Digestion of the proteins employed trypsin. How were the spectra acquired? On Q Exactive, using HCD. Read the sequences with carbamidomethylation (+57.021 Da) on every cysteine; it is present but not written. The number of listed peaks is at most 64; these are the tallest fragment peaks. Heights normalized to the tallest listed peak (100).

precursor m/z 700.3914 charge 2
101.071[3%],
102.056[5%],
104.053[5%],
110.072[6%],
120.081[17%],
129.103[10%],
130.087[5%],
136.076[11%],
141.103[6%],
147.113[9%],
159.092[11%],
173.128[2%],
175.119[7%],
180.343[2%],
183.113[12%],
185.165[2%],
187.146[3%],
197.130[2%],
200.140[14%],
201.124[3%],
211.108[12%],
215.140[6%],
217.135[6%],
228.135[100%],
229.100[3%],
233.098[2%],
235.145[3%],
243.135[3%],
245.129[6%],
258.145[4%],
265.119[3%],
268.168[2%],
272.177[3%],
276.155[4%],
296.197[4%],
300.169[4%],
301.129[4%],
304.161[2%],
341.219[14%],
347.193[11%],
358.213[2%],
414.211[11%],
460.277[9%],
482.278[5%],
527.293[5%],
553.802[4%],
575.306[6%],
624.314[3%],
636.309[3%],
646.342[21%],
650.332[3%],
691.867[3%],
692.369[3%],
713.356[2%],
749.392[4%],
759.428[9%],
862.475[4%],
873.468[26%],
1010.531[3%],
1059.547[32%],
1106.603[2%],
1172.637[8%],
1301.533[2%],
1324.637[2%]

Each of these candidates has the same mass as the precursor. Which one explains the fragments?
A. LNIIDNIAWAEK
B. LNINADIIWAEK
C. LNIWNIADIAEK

C - LNIWNIADIAEK. b and y ions with a match: 7 for A, 8 for B and 13 for C.

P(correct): 99%
Fragment annotation: 147.11 (y1), 276.16 (y2), 347.19 (y3), 460.28 (y4), 575.31 (y5), 646.34 (y6), 759.43 (y7), 873.47 (y8), 1059.55 (y9), 1172.64 (y10), 228.14 (b2), 341.22 (b3), 527.29 (b4), 129.10 (y1-H2O), 130.09 (y1-NH3), 258.15 (y2-H2O), 211.11 (b2-NH3), 624.31 (b5-NH3), 1106.60 (b10-H2O), 200.14 (a2), 691.87 (precursor-NH3++), 272.18 (int(IW-CO)), 300.17 (int(IW)), 301.13 (int(WN)), 102.06 (imm E), 159.09 (imm W), 692.37 (precursor-NH3++ 13C)